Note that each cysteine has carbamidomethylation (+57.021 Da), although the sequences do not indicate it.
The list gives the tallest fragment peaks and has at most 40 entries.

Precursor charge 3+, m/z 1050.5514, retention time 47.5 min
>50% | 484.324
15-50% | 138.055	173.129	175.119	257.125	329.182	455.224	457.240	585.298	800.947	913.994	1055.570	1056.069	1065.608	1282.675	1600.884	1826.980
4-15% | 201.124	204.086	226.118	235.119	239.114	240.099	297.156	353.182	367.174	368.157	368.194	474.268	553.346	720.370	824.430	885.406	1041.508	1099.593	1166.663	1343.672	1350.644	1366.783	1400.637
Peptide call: SLQQQPQAASPSVPEPHSLTPVAQADPLVR with an M+1 precursor
Confidence: 90%
Runners-up: none
Modifications: none; Calculated mass: 3147.6313 Da; Explained intensity: 74%; Bond coverage: 12 of 29; Taxon: Homo sapiens; Neutral mass: 3148.632 Da (M+1 peak); Order taken from the database: S1-L2, P6-S10, P11-V13, P14-E15, P16-H17, S18-L19, P21-D26, P27-V29
Peak annotations: 173.129 is a2; 175.119 is y1; 201.124 is b2; 226.118 is int QP; 235.119 is int PH; 257.125 is int QQ; 297.156 is int PQA; 329.182 is b3; 368.194 is int PQAA; 455.224 is int PQAAS; 457.240 is b4; 484.324 is y4; 585.298 is b5; 800.947 is y15++; 913.994 is y17++; 1055.570 is y20++; 1056.069 is y20++ M+1; 1065.608 is y10; 1166.663 is y11; 1282.675 is y25++; 1366.783 is y13; 1600.884 is y15; 1826.980 is y17

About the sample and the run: The biological material was derived from Homo sapiens. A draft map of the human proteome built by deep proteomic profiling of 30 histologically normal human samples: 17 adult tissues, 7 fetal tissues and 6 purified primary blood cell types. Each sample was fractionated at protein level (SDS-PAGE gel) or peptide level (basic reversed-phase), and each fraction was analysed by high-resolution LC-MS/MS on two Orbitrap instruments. The spectra were recorded with HCD fragmentation.